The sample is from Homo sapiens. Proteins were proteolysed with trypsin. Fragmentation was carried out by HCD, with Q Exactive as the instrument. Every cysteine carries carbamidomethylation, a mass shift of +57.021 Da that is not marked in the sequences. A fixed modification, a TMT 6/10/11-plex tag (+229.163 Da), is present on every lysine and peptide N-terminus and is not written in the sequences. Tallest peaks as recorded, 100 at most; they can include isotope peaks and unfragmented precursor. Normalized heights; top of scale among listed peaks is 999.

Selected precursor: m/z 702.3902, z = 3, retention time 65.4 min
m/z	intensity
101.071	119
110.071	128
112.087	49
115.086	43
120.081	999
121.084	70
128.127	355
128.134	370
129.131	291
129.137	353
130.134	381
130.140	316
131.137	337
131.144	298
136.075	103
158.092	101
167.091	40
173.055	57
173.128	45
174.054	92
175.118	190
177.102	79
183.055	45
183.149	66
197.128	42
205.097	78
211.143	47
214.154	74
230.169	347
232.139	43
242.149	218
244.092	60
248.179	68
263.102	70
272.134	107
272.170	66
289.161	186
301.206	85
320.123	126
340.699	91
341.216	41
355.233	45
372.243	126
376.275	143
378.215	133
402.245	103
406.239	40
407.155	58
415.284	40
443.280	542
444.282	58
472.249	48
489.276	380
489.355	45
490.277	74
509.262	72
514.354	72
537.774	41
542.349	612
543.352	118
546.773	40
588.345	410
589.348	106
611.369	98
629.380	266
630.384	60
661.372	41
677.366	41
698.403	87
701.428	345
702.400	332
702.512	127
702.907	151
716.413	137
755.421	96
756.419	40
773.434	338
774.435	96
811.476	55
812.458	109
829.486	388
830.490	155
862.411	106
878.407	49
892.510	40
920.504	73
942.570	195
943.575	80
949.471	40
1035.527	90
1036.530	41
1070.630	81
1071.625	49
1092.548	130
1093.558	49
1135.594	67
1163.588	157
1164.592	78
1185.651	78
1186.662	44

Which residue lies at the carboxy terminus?
Residue: arginine (R).

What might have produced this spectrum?
AAAVSSGFDGAIQLVSLGGR
Confidence: secure

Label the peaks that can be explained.
y1 (175.12), y2 (232.14), y3 (289.16), y4 (402.25), y5 (489.28), y6 (588.35), y8 (829.49), y9 (942.57), y11 (1070.63), y12 (1185.65), b1 (301.21), b2 (372.24), b3 (443.28), b4 (542.35), b5 (629.38), b6 (716.41), b7 (773.43), b8 (920.50), b9 (1035.53), b10 (1092.55), b11 (1163.59), y1-NH3 (158.09), y3-NH3 (272.13), y5-NH3 (472.25), y8-H2O (811.48), y8-NH3 (812.46), y8-H2O(2+) (406.24), b5-H2O (611.37), b6-H2O (698.40), b7-H2O (755.42), a3 (415.28), a4 (514.35), a8 (892.51), a11 (1135.59), DG internal (173.06), GF-CO internal (177.10), GF internal (205.10), IQ-CO internal (214.15), IQ internal (242.15), DGA internal (244.09), FD internal (263.10), GFD internal (320.12), QLV internal (341.22), IQL internal (355.23), SGFD internal (407.16), immonium Q (101.07), immonium R-NH3 (112.09), immonium F (120.08), cleaved tag (230.17), tag reporter (128.13), tag reporter (128.13), tag reporter (129.13), tag reporter (129.14), tag reporter (130.13), tag reporter (130.14), tag reporter (131.14), tag reporter (131.14), immonium F isotope (121.08), b3 isotope (444.28), y5 isotope (490.28), b4 isotope (543.35), y6 isotope (589.35), b5 isotope (630.38), b7-H2O isotope (756.42), b7 isotope (774.44), y8 isotope (830.49), y9 isotope (943.58), b9 isotope (1036.53), y11 isotope (1071.63), b10 isotope (1093.56), b11 isotope (1164.59), y12 isotope (1186.66)